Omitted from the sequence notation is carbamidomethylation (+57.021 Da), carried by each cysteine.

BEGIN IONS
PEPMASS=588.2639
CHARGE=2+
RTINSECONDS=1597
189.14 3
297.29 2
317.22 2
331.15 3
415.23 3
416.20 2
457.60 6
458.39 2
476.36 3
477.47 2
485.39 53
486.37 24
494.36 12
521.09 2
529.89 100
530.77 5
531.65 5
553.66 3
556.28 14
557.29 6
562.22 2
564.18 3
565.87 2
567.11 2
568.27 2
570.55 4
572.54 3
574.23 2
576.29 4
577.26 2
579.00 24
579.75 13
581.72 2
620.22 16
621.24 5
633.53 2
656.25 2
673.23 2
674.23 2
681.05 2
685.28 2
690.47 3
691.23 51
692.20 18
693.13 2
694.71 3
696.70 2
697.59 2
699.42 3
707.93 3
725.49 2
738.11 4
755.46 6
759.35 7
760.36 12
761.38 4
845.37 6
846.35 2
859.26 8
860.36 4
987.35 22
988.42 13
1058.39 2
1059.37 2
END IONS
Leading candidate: CAVCEAPAQAV (99%)
Modified residues: only the fixed ones; Molecular formula: C47H78N14O17S2; Bond coverage: 7 of 10; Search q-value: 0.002; Protein match: Collagen alpha-4(IV) chain (COL4A4, P53420); Location: 1566-1576; Protein's organism: Homo sapiens; Cleavage: one end was not made by the enzyme; Order not shown by the fragments: C1-V3, P7-A8
Assignments: {"y(2)+": 189.14, "y(3)+": 317.22, "b(3)+": 331.15, "y(5)+": 485.39, "y(6)+": 556.28, "y(6)+ isotope": 557.29, "precursor-H2O++": 579.00, "b(5)+": 620.22, "b(5)+ isotope": 621.24, "b(6)-H2O+": 673.23, "y(7)+": 685.28, "b(6)+": 691.23, "b(6)+ isotope": 692.20, "a(7)+": 760.36, "y(8)+": 845.37, "y(8)+ isotope": 846.35, "b(8)+": 859.26, "b(8)+ isotope": 860.36, "b(9)+": 987.35, "b(9)+ isotope": 988.42, "b(10)+": 1058.39}

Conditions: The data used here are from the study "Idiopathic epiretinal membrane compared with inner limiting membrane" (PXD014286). Species of origin: Homo sapiens. Experimental condition: material: epiretinal membrane; clinical group: idiopathic epiretinal membrane. Enzymatic digestion was performed using trypsin. Instrument = Orbitrap Fusion; fragmentation = CID. Fragment m/z values are accurate only to about 0.5.